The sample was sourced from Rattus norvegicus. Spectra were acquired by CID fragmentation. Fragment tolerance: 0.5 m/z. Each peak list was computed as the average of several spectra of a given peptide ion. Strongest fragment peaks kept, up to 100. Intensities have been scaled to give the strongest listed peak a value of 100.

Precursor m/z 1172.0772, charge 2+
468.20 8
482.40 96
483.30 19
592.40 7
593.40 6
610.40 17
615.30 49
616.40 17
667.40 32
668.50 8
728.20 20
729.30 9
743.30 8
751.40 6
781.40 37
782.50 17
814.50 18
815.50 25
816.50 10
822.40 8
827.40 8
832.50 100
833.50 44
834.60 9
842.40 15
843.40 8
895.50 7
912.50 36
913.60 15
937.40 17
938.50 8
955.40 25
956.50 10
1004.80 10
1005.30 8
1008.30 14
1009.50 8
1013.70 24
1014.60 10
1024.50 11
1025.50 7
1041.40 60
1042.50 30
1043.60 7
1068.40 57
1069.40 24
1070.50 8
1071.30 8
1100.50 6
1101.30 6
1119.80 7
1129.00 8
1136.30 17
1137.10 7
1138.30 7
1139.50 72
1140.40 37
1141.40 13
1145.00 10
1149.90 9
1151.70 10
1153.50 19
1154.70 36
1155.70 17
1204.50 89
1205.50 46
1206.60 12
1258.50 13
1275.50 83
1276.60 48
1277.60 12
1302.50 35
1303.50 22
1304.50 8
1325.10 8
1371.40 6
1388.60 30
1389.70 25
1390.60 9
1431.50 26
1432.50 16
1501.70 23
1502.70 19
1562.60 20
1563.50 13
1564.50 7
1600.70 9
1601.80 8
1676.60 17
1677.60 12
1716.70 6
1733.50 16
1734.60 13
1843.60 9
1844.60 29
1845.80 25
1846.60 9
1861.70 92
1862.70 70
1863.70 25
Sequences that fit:
#1 AMDPQAEVLLAYEMNGQPLPR	0.99
Modified residues: none
Elemental formula: C102H163N27O32S2
Monoisotopic mass: 2342.1399 Da
Backbone bonds with an ion: 12 of 20
From protein: Sulfite oxidase, mitochondrial (Suox, Q07116)
Location: 340-360
Organism: Rattus norvegicus
Order taken from the database: A1-D3, P4-E7, P18-R21
Interpreted peaks: {"y_4": 482.40, "b_17": 1861.70, "y_10": 1204.50, "y_11": 1275.50, "b_11": 1139.50, "b_17+i": 1862.70, "y_9": 1041.40, "b_10": 1068.40, "y_11+i": 1276.60, "y_10+i": 1205.50, "y_7": 781.40, "b_11+i": 1140.40, "y_8": 912.50, "b_12": 1302.50, "y_6": 667.40, "y_9+i": 1042.50, "y_12": 1388.60, "b_17-NH3": 1844.60, "b_13": 1431.50, "b_9": 955.40, "y_12+i": 1389.70, "y_18^2": 1013.70, "b_10+i": 1069.40, "y_13": 1501.70, "b_12+i": 1303.50, "b_14": 1562.60, "y_4+i": 483.30, "y_13+i": 1502.70, "y_7+i": 782.50, "y_5": 610.40, "b_15": 1676.60, "b_9-H2O": 937.40, "b_13+i": 1432.50, "y_8+i": 913.60, "b_8": 842.40, "b_14+i": 1563.50, "y_11-NH3": 1258.50, "b_15+i": 1677.60, "y_9-NH3": 1024.50, "b_9+i": 956.50, "y_14": 1600.70, "y_14+i": 1601.80, "y_6+i": 668.50, "b_7": 743.30, "b_8+i": 843.40, "y_8-NH3": 895.50, "y_5-H2O": 592.40, "y_9-NH3+i": 1025.50, "b_16-NH3": 1716.70, "y_13^2": 751.40}